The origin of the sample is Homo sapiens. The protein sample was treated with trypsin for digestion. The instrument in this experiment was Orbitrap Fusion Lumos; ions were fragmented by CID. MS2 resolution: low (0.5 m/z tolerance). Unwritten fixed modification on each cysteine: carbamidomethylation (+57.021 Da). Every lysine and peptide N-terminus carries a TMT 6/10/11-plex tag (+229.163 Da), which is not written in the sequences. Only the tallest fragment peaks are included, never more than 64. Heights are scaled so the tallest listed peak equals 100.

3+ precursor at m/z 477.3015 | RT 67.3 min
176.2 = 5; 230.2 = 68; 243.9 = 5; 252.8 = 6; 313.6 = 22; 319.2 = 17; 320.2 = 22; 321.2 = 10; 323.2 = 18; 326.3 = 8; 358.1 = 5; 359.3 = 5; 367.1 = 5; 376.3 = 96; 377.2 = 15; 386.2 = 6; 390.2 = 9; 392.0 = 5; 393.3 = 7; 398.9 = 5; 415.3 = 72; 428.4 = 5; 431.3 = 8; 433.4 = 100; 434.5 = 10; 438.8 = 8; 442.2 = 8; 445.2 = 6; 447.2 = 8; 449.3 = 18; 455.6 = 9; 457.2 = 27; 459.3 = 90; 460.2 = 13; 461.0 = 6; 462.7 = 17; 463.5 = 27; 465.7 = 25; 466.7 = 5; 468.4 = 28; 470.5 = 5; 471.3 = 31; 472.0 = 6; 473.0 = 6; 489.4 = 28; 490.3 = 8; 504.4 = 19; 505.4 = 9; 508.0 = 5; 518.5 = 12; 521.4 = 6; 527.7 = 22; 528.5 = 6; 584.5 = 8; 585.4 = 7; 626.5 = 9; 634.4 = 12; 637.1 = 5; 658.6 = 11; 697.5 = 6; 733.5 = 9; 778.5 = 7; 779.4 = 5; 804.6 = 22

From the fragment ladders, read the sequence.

For precursor m/z 477.3015 and charge 3+: neutral mass 1428.883 Da.

For the y series, read from the C-terminus and start from water plus a proton (19.018):
y1 376.3: +357.3 = K(+229.16)
y2 489.4: +113.1 = L/I
y3 626.5: +137.1 = H
y4 697.5: +71.0 = A
Delta mass, final y ion to intact peptide (MH+): 732.4 = unidentified residues

b ions, from the N-terminus, starting at a proton (1.007):
b1 393.3: +392.3 = Y with the terminal +229.16
b2 521.4: +128.1 = Q
b3 634.4: +113.0 = L/I
b4 733.5: +99.1 = V
b5 804.6: +71.1 = A
MH+ - H2O - last b ion: 607.3 = unidentified residues

Peptide matched to the spectrum: YQLVAHIK, computed mass 1428.886 Da. These steps cannot tell L from I.

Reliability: 0.99
Assigned peaks: 376.3 (y1), 489.4 (y2), 626.5 (y3), 697.5 (y4), 398.9 (y5^2+), 455.6 (y6^2+), 393.3 (b1), 521.4 (b2), 634.4 (b3), 733.5 (b4), 804.6 (b5), 527.7 (b7^2+), 377.2 (y1 iso1), 490.3 (y2 iso1)